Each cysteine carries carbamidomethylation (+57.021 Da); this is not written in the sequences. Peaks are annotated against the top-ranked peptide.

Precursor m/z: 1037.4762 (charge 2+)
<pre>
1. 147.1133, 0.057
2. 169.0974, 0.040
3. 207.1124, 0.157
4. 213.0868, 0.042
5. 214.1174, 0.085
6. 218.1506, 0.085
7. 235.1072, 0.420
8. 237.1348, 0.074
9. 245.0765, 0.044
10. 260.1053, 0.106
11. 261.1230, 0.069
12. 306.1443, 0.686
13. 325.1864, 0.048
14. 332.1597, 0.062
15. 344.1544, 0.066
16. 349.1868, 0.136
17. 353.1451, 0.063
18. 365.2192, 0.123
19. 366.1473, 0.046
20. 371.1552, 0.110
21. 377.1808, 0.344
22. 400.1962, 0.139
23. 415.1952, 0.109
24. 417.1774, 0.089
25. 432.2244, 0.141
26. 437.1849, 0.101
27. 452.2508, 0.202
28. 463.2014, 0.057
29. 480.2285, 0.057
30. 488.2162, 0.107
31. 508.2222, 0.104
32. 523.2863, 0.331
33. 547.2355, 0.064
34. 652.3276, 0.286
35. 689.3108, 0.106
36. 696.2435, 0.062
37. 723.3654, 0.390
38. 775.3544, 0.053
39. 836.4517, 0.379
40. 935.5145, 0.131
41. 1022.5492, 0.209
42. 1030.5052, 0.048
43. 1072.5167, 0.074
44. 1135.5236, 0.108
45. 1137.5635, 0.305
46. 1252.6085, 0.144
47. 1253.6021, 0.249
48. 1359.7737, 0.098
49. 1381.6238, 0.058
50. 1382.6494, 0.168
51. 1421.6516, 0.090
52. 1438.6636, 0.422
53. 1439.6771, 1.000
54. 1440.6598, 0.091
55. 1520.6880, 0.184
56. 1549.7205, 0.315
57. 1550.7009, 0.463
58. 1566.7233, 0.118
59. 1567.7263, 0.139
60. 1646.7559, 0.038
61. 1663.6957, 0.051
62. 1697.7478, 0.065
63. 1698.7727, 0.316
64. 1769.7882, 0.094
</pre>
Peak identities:
m/z 147.11: y1
m/z 207.11: a2
m/z 214.12: internal AAA
m/z 218.15: y2
m/z 235.11: b2
m/z 245.08: internal ED
m/z 260.11: internal MQ
m/z 306.14: b3
m/z 349.19: a4
m/z 365.22: y3
m/z 377.18: b4
m/z 452.25: y4
m/z 480.23: a5
m/z 508.22: b5
m/z 523.29: y5
m/z 652.33: y6
m/z 723.37: y7
m/z 775.35: y15-NH3++
m/z 836.45: y8
m/z 935.51: y9
m/z 1022.55: y10
m/z 1137.56: y11
m/z 1252.61: y12
m/z 1381.62: y13
m/z 1421.65: y14-NH3
m/z 1438.66: y14
m/z 1549.72: y15-NH3
m/z 1566.72: y15
m/z 1567.73: y15 M+1
m/z 1697.75: y16
Possible identities:
1) YAAAMQGEDDSVLAEASFAK: 99%
Elemental formula: C89H136N22O33S; Monoisotopic mass: 2072.9361 Da; Precursor error: +0.8 ppm; Explained intensity: 57%; Bonds covered: 18 of 19; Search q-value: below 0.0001; From protein: GPN-loop GTPase (SMACR_01093, A0A8S8ZJH5); Residues: 375-394

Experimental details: The sample was prepared from Sordaria macrospora. Sample details: strain: R19027 (wild type); genotype: wild type; genome: PRJNA391581; material: mycelium; time: 7 days; medium: BMM liquid medium; method: trypsin digestion, pH 8. enzyme=trypsin.